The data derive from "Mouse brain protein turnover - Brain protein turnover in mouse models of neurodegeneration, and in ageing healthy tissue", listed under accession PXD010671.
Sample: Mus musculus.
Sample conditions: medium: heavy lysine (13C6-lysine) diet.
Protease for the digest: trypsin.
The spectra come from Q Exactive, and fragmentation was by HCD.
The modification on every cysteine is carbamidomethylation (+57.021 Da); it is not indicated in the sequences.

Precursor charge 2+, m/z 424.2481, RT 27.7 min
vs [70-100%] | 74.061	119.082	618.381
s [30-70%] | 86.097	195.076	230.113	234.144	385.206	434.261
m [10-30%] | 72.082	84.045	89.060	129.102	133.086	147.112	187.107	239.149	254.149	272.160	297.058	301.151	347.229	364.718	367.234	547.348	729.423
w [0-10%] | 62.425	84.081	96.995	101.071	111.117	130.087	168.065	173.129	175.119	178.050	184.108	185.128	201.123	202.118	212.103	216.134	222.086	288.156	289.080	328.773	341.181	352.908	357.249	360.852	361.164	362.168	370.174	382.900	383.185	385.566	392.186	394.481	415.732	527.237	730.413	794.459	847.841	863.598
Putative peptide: TQAISISK
Confidence in the match: near certain
Other possibilities: none close
Modified residues: none | Chemical formula: C36H66N10O13 | Precursor mass error: +0.7 ppm | Bonds covered: 6 of 7 | Protein's organism: Mus musculus | Observed mass: 846.482 Da | Order not fixed by the main ion series: T1-Q2
Peak annotations: 147.112: y1, 234.144: y2, 347.229: y3, 434.261: y4, 547.348: y5, 618.381: y6, 230.113: b2, 301.151: b3, 129.102: y1-H2O, 130.087: y1-NH3, 216.134: y2-H2O, 364.718: y7-H2O++, 212.103: b2-H2O, 74.061: a1, 202.118: a2, 415.732: prec-NH3++, 173.129: int IS-CO, 185.128: int AI, 201.123: int IS, 254.149: int AIS-H2O, 272.160: int AIS, 288.156: int SIS, 84.045: Q-NH3 immonium, 84.081: K-NH3 immonium, 86.097: L/I immonium, 101.071: Q immonium